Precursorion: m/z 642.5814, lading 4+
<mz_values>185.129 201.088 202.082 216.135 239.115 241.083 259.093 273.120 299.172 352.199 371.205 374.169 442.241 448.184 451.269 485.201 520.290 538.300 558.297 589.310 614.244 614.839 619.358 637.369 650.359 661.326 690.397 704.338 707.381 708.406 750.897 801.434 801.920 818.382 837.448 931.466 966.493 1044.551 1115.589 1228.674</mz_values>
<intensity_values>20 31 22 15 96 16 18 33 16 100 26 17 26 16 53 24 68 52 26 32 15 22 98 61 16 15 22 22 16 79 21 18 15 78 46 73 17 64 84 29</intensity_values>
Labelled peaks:
m/z 185.129: int AL
m/z 201.088: int AE
m/z 202.082: int SN
m/z 216.135: int SK
m/z 239.115: b2
m/z 241.083: int EE-18
m/z 259.093: int EE
m/z 273.120: int SNA
m/z 299.172: int NAL
m/z 352.199: b3
m/z 371.205: y3
m/z 374.169: int TSNA
m/z 442.241: y4
m/z 448.184: int NDFA
m/z 451.269: b4
m/z 520.290: b5-18
m/z 538.300: b5
m/z 558.297: y10^2+
m/z 589.310: y5
m/z 614.839: y11^2+
m/z 619.358: b6-18
m/z 637.369: b6
m/z 650.359: y12^2+
m/z 661.326: b13-18^2+
m/z 690.397: b7-18
m/z 704.338: y6
m/z 707.381: y13^2+
m/z 708.406: b7
m/z 750.897: y14^2+
m/z 818.382: y7
m/z 837.448: b8
m/z 931.466: y8
m/z 966.493: b9
m/z 1044.551: y9
m/z 1115.589: y10
m/z 1228.674: y11
Best match: THIVSVAEETSNALALINDFASKH (99%)
Monoisotopic mass: 2566.3027 Da; Precursor error: -2.4 ppm; Explained intensity: 95%; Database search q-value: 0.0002; Residues whose order the peaks leave open: T1-H2, S22-H24

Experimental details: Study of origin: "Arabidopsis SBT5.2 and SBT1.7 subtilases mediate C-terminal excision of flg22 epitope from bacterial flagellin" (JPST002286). Protein cleavage by trypsin. The instrument was Q Exactive, and the fragmentation method was HCD.